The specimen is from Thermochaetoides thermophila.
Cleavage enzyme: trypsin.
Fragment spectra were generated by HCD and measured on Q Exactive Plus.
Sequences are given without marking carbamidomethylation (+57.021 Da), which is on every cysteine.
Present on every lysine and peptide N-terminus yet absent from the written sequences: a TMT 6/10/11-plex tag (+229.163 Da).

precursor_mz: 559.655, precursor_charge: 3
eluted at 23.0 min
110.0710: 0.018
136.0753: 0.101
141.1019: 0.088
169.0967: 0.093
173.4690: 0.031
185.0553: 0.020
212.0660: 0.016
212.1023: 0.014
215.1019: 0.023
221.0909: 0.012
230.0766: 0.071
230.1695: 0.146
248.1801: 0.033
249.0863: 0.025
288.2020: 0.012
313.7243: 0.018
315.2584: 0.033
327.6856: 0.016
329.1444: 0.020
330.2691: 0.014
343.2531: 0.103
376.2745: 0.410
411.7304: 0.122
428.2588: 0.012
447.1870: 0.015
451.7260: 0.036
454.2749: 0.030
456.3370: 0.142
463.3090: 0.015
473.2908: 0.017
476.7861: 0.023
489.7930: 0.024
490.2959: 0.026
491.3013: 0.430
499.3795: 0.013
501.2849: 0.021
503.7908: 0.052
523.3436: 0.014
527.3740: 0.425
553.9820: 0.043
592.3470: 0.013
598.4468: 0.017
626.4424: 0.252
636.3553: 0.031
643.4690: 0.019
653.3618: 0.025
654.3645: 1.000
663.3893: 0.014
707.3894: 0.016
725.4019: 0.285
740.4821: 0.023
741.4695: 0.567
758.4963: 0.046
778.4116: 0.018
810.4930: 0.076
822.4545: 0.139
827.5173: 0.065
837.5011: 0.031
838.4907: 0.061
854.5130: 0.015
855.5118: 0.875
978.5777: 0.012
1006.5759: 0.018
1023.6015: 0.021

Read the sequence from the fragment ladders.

With a charge of 3+, the precursor at m/z 559.655 amounts to 1675.943 Da as a neutral molecule.

Reading the y ions from the C-terminus, with water plus a proton (19.018) as the start:
y1 376.2745: +357.2567 = K(+229.16)
y2 491.3013: +115.0268 = D
y3 654.3645: +163.0632 = Y
y4 725.4019: +71.0374 = A
y5 822.4545: +97.0526 = P
Mass difference, last y ion to MH+: 854.50 = a gap of unknown composition

b series, N-terminal end first, starting from the mass of a proton (1.007):
b1 343.2531: +342.2458 = L/I with the terminal +229.16
b2 456.3370: +113.0839 = L/I
b3 527.3740: +71.0370 = A
b4 626.4424: +99.0684 = V
b5 741.4695: +115.0271 = D
b6 855.5118: +114.0423 = N
b8 1023.6015: +168.0897 = a gap (could be A + P, in either order)
(MH+ - H2O) less the final b ion: 635.34 = a gap of unknown composition

Answer: the peptide is IIAVDNPAYDK, with calculated mass 1675.955 Da. The mass differences alone cannot distinguish L from I.

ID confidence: 0.90
Ions assigned: {"y1+": 376.2745, "y2+": 491.3013, "y3+": 654.3645, "y3++": 327.6856, "y4+": 725.4019, "y5+": 822.4545, "y5++": 411.7304, "b1+": 343.2531, "b2+": 456.3370, "b3+": 527.3740, "b4+": 626.4424, "b5+": 741.4695, "b6+": 855.5118, "b8+": 1023.6015, "y2-H2O+": 473.2908, "y3-H2O+": 636.3553, "y4-H2O+": 707.3894, "b6-H2O+": 837.5011, "b6-NH3+": 838.4907, "b8-NH3+": 1006.5759, "a1+": 315.2584, "a3+": 499.3795, "a4+": 598.4468, "a6+": 827.5173, "precursor-NH3+++": 553.9820, "internal-PA-CO": 141.1019, "internal-PA": 169.0967, "internal-NP": 212.1023, "internal-VD": 215.1019, "internal-DN": 230.0766, "internal-VDN": 329.1444, "internal-PAYD": 447.1870, "immonium Y": 136.0753, "intact tag": 230.1695}